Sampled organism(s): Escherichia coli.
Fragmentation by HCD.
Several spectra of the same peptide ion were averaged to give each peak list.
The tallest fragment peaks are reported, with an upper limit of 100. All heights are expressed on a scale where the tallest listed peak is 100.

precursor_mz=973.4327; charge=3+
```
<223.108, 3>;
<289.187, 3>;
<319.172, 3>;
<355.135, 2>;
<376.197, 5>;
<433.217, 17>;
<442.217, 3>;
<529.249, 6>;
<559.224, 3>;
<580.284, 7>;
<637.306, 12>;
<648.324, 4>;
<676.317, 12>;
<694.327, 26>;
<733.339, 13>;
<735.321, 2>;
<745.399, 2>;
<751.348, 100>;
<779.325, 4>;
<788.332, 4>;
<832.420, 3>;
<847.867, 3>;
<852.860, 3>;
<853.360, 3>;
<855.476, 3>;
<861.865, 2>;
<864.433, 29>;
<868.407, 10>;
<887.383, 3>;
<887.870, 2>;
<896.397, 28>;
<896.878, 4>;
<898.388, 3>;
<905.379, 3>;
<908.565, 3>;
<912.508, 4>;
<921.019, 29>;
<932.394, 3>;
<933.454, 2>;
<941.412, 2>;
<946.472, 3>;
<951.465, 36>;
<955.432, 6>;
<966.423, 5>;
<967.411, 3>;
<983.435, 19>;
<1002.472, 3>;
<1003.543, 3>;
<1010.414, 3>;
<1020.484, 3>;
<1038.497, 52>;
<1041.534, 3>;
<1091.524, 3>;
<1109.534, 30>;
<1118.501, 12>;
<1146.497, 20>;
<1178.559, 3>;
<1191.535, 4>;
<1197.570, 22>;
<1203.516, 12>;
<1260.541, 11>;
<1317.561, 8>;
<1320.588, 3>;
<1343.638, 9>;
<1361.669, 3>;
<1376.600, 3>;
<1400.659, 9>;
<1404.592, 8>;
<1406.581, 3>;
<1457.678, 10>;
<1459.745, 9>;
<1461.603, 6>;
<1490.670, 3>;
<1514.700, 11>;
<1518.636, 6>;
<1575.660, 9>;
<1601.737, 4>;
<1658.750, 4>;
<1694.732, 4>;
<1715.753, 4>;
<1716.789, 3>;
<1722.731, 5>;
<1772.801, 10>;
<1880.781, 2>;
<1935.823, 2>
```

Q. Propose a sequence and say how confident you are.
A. GRGGGGSFGYSYGGGSGGGFSASSLGGGFGGGSR [high, 99%]

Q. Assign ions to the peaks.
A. 319.17 (y(3)) | 376.20 (y(4)) | 433.22 (y(5)) | 580.28 (y(6)) | 637.31 (y(7)) | 694.33 (y(8)) | 751.35 (y(9)) | 864.43 (y(10)) | 951.47 (y(11)) | 1038.50 (y(12)) | 1109.53 (y(13)) | 1343.64 (y(15)) | 1400.66 (y(16)) | 1457.68 (y(17)) | 1514.70 (y(18)) | 1601.74 (y(19)) | 1658.75 (y(20)) | 1772.80 (y(22)) | 442.22 (b(6)) | 529.25 (b(7)) | 676.32 (b(8)) | 733.34 (b(9)) | 896.40 (b(10)) | 983.44 (b(11)) | 1146.50 (b(12)) | 1203.52 (b(13)) | 1260.54 (b(14)) | 1317.56 (b(15)) | 1404.59 (b(16)) | 1461.60 (b(17)) | 1518.64 (b(18)) | 1575.66 (b(19)) | 788.33 (b(19)++) | 1722.73 (b(20)) | 861.87 (b(20)++) | 905.38 (b(21)++) | 1880.78 (b(22)) | 933.45 (y(11)-H2O) | 1020.48 (y(12)-H2O) | 1091.52 (y(13)-H2O) | 1178.56 (y(14)-H2O) | 779.33 (b(19)-H2O++) | 852.86 (b(20)-H2O++) | 853.36 (b(20)-NH3++) | 896.88 (b(21)-NH3++) | 932.39 (b(22)-NH3++) | 648.32 (a(8)) | 868.41 (a(10)) | 955.43 (a(11)) | 1118.50 (a(12)) | 1376.60 (a(16)) | 1694.73 (a(20))

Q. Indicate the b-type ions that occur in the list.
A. b6, b7, b8, b9, b10, b11, b12, b13, b14, b15, b16, b17, b18, b19, b20, b21 and b22.

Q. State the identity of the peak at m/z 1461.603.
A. Peak at m/z 1461.603, assigned b(17): the first 17 residues (GRGGGGSFGYSYGGGSG), charge 1+.